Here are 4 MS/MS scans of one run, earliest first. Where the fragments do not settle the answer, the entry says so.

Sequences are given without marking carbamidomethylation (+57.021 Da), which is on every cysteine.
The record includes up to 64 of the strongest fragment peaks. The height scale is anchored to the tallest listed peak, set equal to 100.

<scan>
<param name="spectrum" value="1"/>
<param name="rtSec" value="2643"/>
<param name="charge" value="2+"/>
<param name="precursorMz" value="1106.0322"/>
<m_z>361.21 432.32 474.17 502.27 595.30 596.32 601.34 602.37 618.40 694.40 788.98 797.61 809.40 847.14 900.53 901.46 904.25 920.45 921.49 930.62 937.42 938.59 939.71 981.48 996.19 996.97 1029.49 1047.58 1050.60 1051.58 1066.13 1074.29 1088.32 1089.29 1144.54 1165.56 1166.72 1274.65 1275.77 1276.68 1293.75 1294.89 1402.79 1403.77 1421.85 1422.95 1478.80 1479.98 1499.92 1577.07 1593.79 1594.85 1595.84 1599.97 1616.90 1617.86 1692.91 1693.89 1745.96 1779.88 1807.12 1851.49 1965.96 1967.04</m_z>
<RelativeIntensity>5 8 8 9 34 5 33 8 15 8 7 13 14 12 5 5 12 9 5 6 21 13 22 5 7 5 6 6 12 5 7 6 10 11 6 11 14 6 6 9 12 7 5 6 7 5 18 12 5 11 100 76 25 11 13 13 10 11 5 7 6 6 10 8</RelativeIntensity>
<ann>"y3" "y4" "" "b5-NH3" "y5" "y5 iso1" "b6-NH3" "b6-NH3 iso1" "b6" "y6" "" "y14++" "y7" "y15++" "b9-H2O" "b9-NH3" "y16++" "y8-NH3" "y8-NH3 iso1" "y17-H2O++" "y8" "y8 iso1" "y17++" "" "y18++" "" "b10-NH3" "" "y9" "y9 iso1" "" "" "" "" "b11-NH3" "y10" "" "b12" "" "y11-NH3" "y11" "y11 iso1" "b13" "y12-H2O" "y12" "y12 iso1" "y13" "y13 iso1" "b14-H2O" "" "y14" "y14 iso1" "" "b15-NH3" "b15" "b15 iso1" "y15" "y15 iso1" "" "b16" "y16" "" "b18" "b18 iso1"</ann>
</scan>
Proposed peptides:
1) GYLANVN[+0.9840]GQQDIQDVYADVK	95%

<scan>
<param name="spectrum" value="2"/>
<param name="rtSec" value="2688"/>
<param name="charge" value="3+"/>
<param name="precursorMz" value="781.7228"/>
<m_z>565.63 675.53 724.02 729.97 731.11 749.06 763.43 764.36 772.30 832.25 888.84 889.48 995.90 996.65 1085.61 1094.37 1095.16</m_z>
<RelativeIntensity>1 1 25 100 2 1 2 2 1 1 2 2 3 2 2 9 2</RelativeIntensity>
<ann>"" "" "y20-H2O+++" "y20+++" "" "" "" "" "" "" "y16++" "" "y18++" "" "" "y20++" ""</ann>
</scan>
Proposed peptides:
1) GVPVDVINTVHYGTCN[+0.9840]GAEVLK	75%
2) something else	25%

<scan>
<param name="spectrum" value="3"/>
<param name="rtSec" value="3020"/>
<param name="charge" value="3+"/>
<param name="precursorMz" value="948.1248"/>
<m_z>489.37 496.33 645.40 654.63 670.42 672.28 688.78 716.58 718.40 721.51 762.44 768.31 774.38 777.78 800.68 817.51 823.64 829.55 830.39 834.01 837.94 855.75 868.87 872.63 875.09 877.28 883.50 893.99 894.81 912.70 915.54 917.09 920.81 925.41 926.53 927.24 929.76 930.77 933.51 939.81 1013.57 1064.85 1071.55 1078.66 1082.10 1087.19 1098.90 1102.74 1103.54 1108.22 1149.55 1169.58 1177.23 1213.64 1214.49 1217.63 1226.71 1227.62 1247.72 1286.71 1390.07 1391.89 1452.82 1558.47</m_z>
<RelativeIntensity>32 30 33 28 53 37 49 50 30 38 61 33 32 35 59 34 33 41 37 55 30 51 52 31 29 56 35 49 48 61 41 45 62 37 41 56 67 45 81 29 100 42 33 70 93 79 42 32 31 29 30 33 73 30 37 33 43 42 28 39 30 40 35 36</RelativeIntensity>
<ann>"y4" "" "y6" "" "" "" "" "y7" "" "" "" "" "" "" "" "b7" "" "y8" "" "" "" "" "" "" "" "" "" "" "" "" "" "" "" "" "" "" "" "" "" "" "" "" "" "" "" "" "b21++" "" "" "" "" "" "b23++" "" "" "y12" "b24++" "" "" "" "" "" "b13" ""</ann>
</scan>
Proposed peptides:
1) ENNQIAFTYGSNIN[+0.9840]GSVSDIAGVVNEK isolated at M+1	80%
2) something else	20%

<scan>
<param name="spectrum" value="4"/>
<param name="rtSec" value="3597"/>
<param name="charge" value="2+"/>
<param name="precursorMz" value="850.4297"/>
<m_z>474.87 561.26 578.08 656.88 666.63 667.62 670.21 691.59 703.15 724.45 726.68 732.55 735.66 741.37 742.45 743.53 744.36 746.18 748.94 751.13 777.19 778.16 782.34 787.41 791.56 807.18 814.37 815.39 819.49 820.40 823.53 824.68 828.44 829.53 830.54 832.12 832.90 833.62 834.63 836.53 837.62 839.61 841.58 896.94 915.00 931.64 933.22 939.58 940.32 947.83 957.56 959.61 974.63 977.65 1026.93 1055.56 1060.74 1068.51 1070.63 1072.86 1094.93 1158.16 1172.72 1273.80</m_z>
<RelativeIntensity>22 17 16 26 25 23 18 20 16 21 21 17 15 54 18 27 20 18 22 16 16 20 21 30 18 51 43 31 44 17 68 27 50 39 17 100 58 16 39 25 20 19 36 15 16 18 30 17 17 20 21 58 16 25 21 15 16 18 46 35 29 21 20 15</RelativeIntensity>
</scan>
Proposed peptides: no peptide assigned

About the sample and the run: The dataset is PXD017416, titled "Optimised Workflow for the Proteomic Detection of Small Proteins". The specimen is from Bacillus subtilis subsp. subtilis str. 168. Sample conditions: strain: 168 trp+; material: cells (intracellular proteins); extract: Lys-C digest; method: LTQ Orbitrap Elite, CID. The peptide ions were fragmented by CID. Fragment tolerance: 0.5 m/z.